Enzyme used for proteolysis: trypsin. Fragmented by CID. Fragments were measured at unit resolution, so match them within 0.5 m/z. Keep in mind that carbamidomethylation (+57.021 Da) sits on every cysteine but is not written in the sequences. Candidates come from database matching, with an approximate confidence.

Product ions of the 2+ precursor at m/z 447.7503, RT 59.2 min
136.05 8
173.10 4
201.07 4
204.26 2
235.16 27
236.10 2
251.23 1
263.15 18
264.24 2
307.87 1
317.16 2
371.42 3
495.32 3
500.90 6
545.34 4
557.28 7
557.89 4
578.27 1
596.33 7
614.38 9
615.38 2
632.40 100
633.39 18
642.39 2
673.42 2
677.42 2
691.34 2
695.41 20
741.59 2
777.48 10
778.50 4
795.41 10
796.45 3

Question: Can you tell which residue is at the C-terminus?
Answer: Lysine, symbol K.

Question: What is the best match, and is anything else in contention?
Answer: VYSEVLGK (confidence 99%)

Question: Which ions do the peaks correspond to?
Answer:
  136.05 immonium Y
  204.26 y2
  235.16 a2
  263.15 b2
  317.16 y3
  545.34 y5
  578.27 b5
  614.38 y6-H2O
  632.40 y6
  633.39 y6 M+1
  673.42 b6-H2O
  691.34 b6
  777.48 y7-H2O
  795.41 y7
  796.45 y7 M+1

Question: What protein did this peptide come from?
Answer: N-acetyltransferase domain-containing protein (Bd2465, Q6MKD4, Bdellovibrio bacteriovorus), residues 32 to 39.

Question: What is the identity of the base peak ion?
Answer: The ion at m/z 632.40 is y6, corresponding to the last 6 residues (SEVLGK), charge 1+.

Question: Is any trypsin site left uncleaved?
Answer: No missed cleavages.